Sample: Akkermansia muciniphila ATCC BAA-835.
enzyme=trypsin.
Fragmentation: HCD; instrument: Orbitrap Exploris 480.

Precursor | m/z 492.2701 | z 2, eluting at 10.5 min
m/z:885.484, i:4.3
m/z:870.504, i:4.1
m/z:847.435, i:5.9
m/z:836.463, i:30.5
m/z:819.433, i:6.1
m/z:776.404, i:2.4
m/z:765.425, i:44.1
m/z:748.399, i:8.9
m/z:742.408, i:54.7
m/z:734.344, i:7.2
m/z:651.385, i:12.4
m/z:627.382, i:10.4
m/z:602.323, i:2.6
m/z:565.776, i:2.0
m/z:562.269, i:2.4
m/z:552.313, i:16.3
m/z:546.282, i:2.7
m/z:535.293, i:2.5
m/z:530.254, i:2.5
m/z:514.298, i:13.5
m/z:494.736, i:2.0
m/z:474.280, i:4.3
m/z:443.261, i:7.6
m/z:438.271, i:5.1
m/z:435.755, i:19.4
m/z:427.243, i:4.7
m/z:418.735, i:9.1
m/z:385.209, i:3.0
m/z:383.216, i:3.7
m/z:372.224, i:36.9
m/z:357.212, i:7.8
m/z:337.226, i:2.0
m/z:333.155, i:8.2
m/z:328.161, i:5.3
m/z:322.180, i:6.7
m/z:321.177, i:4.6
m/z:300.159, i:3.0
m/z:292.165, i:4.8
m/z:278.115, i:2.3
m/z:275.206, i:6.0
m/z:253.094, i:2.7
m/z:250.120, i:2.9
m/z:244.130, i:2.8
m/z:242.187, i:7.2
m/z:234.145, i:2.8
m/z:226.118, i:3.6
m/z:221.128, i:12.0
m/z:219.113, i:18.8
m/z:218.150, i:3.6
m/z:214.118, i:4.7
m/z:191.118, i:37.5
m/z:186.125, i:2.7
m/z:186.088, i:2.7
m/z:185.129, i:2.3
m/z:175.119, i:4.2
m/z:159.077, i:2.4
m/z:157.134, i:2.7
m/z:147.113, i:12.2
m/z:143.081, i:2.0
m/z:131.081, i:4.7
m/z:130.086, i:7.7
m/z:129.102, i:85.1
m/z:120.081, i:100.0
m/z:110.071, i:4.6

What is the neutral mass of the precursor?
982.526 Da, which is the difference m/z − 1.00728 multiplied by 2.

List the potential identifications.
{"FANVNYKK": "99%"}

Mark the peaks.
F immonium at 120.081, y1-18 at 129.102, y1-17 at 130.086, y1 at 147.113, int AN at 186.088, int NV-28 at 186.125, a2 at 191.118, int NV at 214.118, b2 at 219.113, int NY-28 at 250.120, y2 at 275.206, int NY at 278.115, int YK at 292.165, int NVN at 328.161, b3 at 333.155, y6^2+ at 383.216, y7^2+ at 418.735, y3 at 438.271, y4 at 552.313, y5 at 651.385, y6-17 at 748.399, y6 at 765.425, y7-17 at 819.433, y7 at 836.463

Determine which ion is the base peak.
m/z 120.081 is identified as F immonium, representing the immonium ion of phenylalanine.

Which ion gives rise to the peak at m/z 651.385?
m/z 651.385 is assigned as y5, that is, the last 5 residues (VNYKK), charge 1+.

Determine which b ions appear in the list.
b2 and b3.